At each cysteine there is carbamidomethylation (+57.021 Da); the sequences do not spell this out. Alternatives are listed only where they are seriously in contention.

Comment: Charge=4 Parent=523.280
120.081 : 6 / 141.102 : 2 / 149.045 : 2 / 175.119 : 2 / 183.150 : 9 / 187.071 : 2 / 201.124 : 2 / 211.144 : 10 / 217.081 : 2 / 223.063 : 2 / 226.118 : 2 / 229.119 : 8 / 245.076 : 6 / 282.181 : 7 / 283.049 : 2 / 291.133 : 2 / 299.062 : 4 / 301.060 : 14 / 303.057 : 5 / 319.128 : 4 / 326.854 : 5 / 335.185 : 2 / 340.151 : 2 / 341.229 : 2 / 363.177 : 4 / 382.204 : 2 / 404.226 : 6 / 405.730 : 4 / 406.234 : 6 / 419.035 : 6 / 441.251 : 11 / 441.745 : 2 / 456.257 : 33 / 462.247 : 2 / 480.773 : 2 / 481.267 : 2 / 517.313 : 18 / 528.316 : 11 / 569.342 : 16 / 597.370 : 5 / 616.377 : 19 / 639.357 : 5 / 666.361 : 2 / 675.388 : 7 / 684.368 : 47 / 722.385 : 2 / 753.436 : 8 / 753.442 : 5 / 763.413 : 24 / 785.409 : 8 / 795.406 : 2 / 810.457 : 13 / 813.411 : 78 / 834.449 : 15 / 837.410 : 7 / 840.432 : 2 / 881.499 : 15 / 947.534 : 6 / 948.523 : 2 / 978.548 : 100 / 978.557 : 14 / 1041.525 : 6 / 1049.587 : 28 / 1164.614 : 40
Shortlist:
* RAIDLDELDAPAGHVLTGAR, near certain, 99%
Calculated monoisotopic mass: 2089.0916 Da
Species: Trichoplusia ni
Observed mass: 2089.091 Da
Ion assignments:
ion	m/z
y1	175.119
y4	404.226
y5	517.313
y6	616.377
y7	753.436
y8	810.457
y8++	405.730
y9	881.499
y9++	441.251
y10	978.548
y10+++	326.854
y11	1049.587
y12	1164.614
y13++	639.357
b3	341.229
b4	456.257
b5	569.342
b6	684.368
b7	813.411
b9	1041.525
y10-H2O++	480.773
y10-NH3++	481.267
b6-H2O	666.361
b7-H2O	795.406
internal-DA	187.071
internal-ID-CO	201.124
internal-DE-CO	217.081
internal-PAG	226.118
internal-ID	229.119
internal-DE	245.076
internal-PAGH	363.177
internal-PAGHV	462.247

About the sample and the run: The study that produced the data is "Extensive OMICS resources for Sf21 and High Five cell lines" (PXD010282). Organisms in this study: Spodoptera frugiperda and Trichoplusia ni. Recorded for this sample: strain: High Five; material: cells; extract: tryptic peptides, high pH reversed-phase prefractionated; method: MaxQuant Andromeda peak list, HCD FTMS. Cleaved with trypsin. Where isotope peaks gave a fragment's charge, it was converted to its singly charged m/z.